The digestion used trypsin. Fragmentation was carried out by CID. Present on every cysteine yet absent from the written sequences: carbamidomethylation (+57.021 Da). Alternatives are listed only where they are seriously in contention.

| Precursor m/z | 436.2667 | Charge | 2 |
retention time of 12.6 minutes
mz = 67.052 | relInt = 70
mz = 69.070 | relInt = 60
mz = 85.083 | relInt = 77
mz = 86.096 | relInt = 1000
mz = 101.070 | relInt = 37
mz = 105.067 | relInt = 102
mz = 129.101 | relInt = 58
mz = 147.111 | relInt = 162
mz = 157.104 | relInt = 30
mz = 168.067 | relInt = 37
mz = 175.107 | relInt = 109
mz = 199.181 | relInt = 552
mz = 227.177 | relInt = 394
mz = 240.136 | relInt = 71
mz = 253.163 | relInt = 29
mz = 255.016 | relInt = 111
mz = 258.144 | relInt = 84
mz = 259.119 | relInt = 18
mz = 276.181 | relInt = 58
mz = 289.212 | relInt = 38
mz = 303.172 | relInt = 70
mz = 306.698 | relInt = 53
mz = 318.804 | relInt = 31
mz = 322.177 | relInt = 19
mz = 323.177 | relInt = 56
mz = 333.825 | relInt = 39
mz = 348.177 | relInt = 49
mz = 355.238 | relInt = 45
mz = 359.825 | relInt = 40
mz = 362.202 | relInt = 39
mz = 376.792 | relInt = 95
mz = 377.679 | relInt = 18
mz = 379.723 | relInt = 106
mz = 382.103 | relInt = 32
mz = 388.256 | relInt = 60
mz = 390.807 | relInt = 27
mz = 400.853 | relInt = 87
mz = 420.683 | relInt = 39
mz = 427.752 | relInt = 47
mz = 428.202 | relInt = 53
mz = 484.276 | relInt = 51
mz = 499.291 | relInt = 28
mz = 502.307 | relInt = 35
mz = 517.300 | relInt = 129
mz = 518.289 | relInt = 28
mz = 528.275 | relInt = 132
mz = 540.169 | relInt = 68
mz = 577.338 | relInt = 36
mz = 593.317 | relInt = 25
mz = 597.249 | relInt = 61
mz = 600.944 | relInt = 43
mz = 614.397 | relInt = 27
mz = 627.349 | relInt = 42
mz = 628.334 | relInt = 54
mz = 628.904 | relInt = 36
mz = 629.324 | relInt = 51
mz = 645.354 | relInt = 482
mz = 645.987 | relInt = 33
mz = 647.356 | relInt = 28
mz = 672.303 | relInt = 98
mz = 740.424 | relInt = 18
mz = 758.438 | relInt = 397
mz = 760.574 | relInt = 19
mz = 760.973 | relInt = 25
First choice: ILQELQK, probability 95%
Chemical formula: C39H70N10O12
Monoisotopic mass: 870.5175 Da
Error: +1.6 ppm
Matched intensity: 63%
Cleavages seen: 5 of 6
Measured neutral mass: 870.519 Da
Order taken from the database: L5-Q6
Peaks accounted for: 86.096 is L/I immonium, 101.070 is Q immonium, 129.101 is y1-H2O, 147.111 is y1, 199.181 is a2, 227.177 is b2, 258.144 is y2-NH3, 323.177 is y5^2+, 355.238 is b3, 379.723 is y6^2+, 388.256 is y3, 427.752 is precursor-NH3^2+, 484.276 is b4, 499.291 is y4-H2O, 517.300 is y4, 627.349 is y5-H2O, 628.334 is y5-NH3, 645.354 is y5, 740.424 is y6-H2O, 758.438 is y6